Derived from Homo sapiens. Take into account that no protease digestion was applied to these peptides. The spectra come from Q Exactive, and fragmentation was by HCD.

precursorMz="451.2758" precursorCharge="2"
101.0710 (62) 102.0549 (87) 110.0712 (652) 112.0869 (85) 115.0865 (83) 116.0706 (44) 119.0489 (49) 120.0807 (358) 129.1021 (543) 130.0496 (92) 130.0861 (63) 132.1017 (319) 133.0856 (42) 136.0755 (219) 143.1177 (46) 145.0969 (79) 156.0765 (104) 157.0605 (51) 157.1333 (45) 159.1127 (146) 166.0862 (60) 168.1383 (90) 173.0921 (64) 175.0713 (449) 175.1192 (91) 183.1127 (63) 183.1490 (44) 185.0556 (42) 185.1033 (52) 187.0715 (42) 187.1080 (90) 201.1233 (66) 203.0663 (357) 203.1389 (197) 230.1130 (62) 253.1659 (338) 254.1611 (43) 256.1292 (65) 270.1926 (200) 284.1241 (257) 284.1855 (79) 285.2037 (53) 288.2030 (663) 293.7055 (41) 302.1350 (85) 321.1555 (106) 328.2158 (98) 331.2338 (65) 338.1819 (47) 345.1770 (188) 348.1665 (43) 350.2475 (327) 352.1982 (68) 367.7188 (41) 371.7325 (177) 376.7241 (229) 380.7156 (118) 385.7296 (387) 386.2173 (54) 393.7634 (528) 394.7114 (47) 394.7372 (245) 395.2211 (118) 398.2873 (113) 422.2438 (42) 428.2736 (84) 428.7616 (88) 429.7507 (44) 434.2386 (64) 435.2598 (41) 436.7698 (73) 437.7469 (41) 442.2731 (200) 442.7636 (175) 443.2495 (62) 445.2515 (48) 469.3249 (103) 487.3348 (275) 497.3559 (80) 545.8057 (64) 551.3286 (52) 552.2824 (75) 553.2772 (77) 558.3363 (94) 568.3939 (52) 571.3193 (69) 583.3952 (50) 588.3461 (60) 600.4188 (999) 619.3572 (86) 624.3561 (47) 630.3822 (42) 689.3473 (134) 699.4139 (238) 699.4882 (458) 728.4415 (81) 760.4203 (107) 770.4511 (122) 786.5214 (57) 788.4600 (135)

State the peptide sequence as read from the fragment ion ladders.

Neutral mass 900.537 Da (precursor m/z 451.2758, 2+).

y series, read from the C-terminus, starting from water plus a proton (19.018):
y1 132.1017: +113.0839 = L/I
y2 203.1389: +71.0372 = A
y3 331.2338: +128.0949 = K
y4 487.3348: +156.1010 = R
y5 600.4188: +113.0840 = L/I
y6 699.4882: +99.0694 = V
y7 786.5214: +87.0332 = S
From the final y ion to the whole peptide (MH+): 115.02 = D

For the b series, read from the N-terminus and start from a proton (1.007):
b2 203.0663: +202.0590 = a mass that would fit A + M, or C + V, or D + S
b3 302.1350: +99.0687 = V
b5 571.3193: +269.1843 = a mass that would fit L/I + R
b6 699.4139: +128.0946 = K
b7 770.4511: +71.0372 = A
Difference between MH+ less water and the last b ion: 113.08 = L/I

The spectrum is assigned to DSVLRKAL, calculated mass 900.539 Da. The ladders do not distinguish L from I.

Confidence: very high
Fragment annotation:
| m/z | ion |
|---|---|
| 600.42 | y5 |
| 393.76 | y7^2 |
| 699.49 | y6 |
| 175.07 | a2 |
| 385.73 | b7^2 |
| 203.07 | b2 |
| 350.25 | y6^2 |
| 132.10 | y1 |
| 487.33 | y4 |
| 284.12 | b3-H2O |
| 699.41 | b6 |
| 376.72 | b7-H2O^2 |
| 270.19 | internal-LR |
| 442.27 | precursor-H2O^2 |
| 203.14 | y2 |
| 442.76 | precursor-NH3^2 |
| 159.11 | internal-SV-CO |
| 770.45 | b7 |
| 398.29 | internal-LRK |
| 469.32 | y4-H2O |
| 187.11 | internal-SV |
| 302.14 | b3 |
| 112.09 | Imm-R-NH3 |
| 497.36 | internal-VLRK |
| 571.32 | b5 |
| 331.23 | y3 |
| 786.52 | y7 |
| 285.20 | internal-RK |
| 583.40 | y5-NH3 |
| 185.06 | b2-H2O |